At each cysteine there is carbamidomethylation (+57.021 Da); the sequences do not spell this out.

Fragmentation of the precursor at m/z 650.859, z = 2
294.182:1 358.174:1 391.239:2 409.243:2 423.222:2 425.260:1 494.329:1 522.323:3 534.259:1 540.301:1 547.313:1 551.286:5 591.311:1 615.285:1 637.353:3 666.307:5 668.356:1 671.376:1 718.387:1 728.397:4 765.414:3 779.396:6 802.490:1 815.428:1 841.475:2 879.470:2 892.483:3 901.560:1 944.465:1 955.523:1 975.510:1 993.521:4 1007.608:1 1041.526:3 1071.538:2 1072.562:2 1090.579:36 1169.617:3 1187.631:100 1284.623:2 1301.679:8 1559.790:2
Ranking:
1) LPPTLLDQFEK: 0.99
Calculated mass: 1299.7075 Da; Intensity explained: 81%; Source protein: Disks large-associated protein 3 (Dlgap3, Q6PFD5); Location: 118-128; Measured neutral mass: 1299.703 Da; Stretches of unproven order: F9-K11
Peaks accounted for: [(423.222, "y3 +FEK"), (551.286, "y4 +Q"), (666.307, "y5 +D"), (779.396, "y6 +L"), (892.483, "y7 +L"), (993.521, "y8 +T"), (1090.579, "y9 +P"), (1187.631, "y10 +P"), (409.243, "b4"), (522.323, "b5 +L"), (534.259, "y4-NH3"), (975.510, "y8-H2O"), (1072.562, "y9-H2O"), (1169.617, "y10-H2O"), (391.239, "b4-H2O"), (494.329, "a5"), (540.301, "internal PTLLD"), (637.353, "internal PPTLLD"), (668.356, "internal PTLLDQ")]

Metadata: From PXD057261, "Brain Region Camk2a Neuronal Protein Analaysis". The sample comes from Mus musculus. Sample details: extract: BONCAT-labelled protein enrichment (DBCO beads). Protease: trypsin. The instrument was timsTOF Pro.